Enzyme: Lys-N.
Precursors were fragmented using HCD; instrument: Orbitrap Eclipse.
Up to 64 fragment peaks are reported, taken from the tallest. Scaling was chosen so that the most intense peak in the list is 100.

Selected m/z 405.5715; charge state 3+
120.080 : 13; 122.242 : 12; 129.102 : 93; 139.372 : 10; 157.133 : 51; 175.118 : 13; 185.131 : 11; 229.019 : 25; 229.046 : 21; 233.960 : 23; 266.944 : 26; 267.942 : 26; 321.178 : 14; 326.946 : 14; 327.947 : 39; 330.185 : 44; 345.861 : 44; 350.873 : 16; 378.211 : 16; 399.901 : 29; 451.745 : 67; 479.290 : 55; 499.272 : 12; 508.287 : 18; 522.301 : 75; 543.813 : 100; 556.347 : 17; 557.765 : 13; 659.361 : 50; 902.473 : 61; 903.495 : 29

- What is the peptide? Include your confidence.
  KAISGVHTVRF
Est. probability: 0.99

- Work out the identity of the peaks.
  y4+ (522.30), y5+ (659.36), y5++ (330.19), y8+ (902.47), y8++ (451.75), y9++ (508.29), b6+ (556.35), y5-H2O++ (321.18), imm(F) (120.08)

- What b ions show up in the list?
  b6.

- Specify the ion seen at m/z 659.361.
  For m/z 659.361, the assignment is y5+: the last 5 residues (HTVRF), charge 1+.

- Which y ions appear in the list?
  y4, y5, y8 and y9.